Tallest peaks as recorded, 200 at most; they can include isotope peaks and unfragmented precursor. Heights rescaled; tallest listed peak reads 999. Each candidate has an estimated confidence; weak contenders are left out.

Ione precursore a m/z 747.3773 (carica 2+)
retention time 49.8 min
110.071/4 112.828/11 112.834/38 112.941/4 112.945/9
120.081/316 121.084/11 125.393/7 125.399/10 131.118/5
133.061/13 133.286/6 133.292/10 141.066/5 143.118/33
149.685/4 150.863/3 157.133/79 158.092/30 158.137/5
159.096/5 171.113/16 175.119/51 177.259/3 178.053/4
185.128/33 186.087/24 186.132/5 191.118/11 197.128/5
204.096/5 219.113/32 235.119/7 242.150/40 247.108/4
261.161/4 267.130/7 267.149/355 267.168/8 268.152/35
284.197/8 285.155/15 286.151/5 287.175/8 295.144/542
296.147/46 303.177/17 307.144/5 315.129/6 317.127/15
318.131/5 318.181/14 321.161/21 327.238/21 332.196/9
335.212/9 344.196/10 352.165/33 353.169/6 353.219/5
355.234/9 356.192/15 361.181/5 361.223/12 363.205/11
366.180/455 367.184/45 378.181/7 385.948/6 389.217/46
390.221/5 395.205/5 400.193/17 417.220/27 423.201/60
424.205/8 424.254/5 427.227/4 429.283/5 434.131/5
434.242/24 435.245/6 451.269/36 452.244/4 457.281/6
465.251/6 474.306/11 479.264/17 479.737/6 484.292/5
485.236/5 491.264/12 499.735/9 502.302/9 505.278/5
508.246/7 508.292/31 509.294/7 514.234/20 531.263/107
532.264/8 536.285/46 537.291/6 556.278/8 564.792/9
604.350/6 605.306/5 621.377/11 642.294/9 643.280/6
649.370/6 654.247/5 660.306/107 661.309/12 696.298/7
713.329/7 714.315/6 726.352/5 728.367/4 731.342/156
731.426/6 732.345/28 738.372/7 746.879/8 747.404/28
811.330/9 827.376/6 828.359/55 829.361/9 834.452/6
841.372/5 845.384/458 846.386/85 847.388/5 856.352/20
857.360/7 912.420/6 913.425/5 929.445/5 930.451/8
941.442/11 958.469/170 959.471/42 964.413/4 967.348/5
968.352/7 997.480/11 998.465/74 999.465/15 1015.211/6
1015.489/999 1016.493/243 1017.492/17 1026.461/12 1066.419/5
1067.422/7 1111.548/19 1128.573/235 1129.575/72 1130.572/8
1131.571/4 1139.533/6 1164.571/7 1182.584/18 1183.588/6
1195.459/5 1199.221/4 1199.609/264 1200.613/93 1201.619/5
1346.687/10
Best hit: FFAIGINAENNQR (confidence 99%)
Mods: none
Elemental formula: C66H100N20O20
Monoisotopic mass: 1492.7423 Da
Mass error: -1.5 ppm
Explained intensity: 89%
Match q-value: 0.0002
Measured neutral mass: 1492.740 Da
Fragment annotation:
y9: 1015.49
b2: 295.14
y7: 845.38
b3: 366.18
a2: 267.15
immonium F: 120.08
y11: 1199.61
y9 iso1: 1016.49
y10: 1128.57
y8: 958.47
y6: 731.34
y4: 531.26
y5: 660.31
y11 iso1: 1200.61
y7 iso1: 846.39
AI-CO internal: 157.13
y9-NH3: 998.47
y10 iso1: 1129.58
y7-NH3: 828.36
y1: 175.12
b2 iso1: 296.15
b5: 536.29
FAIG internal: 389.22
b3 iso1: 367.18
y8 iso1: 959.47
AIG internal: 242.15
a4: 451.27
a2 iso1: 268.15
AI internal: 185.13
IG-CO internal: 143.12
FA internal: 219.11
a5: 508.29
y1-NH3: 158.09
y6 iso1: 732.35
y3: 417.22
NA internal: 186.09
y4-NH3: 514.23
y10-NH3: 1111.55
y11-NH3: 1182.58
y3-NH3: 400.19
b4: 479.26
y9 iso2: 1017.49
y2: 303.18
IG internal: 171.11
y9-NH3 iso1: 999.47
GIN internal: 285.16
GINA internal: 356.19
y5 iso1: 661.31
y9-H2O: 997.48
y8-NH3: 941.44
a6: 621.38
FA-CO internal: 191.12
immonium F iso1: 121.08
y12: 1346.69
AIGI internal: 355.23
y10++: 564.79
y7-NH3 iso1: 829.36
FAI internal: 332.20
y5-H2O: 642.29
y9-NH3++: 499.74
y4 iso1: 532.26
IGI internal: 284.20
y10 iso2: 1130.57
y10-NH3++: 556.28
y6-H2O: 713.33
prec-H2O++: 738.37
y9++: 508.25
a5 iso1: 509.29
b5 iso1: 537.29
y8++: 479.74
y7-H2O: 827.38
y11-NH3 iso1: 1183.59
b8: 834.45
y5-NH3: 643.28
y6-NH3: 714.32
NAE internal: 315.13
b6: 649.37
y1-NH3 iso1: 159.10
AI internal iso1: 186.13
y2-NH3: 286.15
FAIG internal iso1: 390.22
AI-CO internal iso1: 158.14
y7 iso2: 847.39
y11 iso2: 1201.62
y10 iso3: 1131.57

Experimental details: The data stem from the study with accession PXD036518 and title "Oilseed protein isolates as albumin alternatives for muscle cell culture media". The study tests bulk oilseed protein isolates from rapeseed, cottonseed and soybean as cheap replacements for recombinant albumin in serum-free media for bovine muscle stem cells. The isolates were characterized by shotgun proteomics to relate their protein composition to their function in culture. Conditions of this sample: organism: Glycine max; material: soybean protein isolate; extract: alkaline extraction, acid precipitation, soluble at pH 7.2, ultrafiltration 3 kDa. The digestion used trypsin. How were the spectra acquired? On Orbitrap Exploris 480, using HCD.